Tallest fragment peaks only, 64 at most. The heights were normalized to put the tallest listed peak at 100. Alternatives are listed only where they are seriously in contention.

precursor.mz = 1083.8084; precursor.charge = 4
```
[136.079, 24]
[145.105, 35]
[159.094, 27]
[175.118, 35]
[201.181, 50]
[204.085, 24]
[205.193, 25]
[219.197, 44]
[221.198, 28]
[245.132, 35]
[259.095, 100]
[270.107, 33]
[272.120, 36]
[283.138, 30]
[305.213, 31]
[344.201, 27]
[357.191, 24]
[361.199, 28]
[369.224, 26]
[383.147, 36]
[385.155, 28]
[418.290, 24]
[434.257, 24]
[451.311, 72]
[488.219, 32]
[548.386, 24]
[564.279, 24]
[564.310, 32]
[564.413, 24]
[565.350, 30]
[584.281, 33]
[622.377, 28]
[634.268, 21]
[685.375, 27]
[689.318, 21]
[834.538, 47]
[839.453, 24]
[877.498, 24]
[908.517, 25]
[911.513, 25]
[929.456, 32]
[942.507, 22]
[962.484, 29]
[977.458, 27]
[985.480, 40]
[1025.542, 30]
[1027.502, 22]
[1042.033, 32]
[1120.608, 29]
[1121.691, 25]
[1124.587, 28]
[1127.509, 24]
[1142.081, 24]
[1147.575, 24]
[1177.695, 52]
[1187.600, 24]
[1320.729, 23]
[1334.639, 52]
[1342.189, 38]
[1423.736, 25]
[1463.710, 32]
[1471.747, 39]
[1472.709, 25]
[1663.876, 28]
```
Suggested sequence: (itraq8)-SFDNLNNWREEFLIQASPSDPENFPFVVIGNK(itraq8)
Assignment confidence: strong
Formula: C184[13C]14H295N49[15N]2O58
Calculated mass: 4331.2112 Da
Bond coverage: 8 of 31
Measured neutral mass: 4331.204 Da
Stretches of unproven order: S1-L13, Q15-D20, P21-F24, P25-V27, V28-I29
Fragment assignments:
451.311 → y1
1177.695 → y8
1334.639 → b20++
834.538 → y5
985.480 → b13++
1042.033 → b14++
305.213 → cleaved tag
565.350 → y2
622.377 → y3
159.094 → imm(W)
977.458 → b6-H2O

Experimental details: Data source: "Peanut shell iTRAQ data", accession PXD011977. Sampled organism(s): Arachis hypogaea. Experimental condition: run type: fraction series; material: shell; extract: high-pH reversed-phase peptide fraction; itraq channels: mixed treatment conditions. Digestion was done with trypsin. Mass spectrometer: TripleTOF 5600.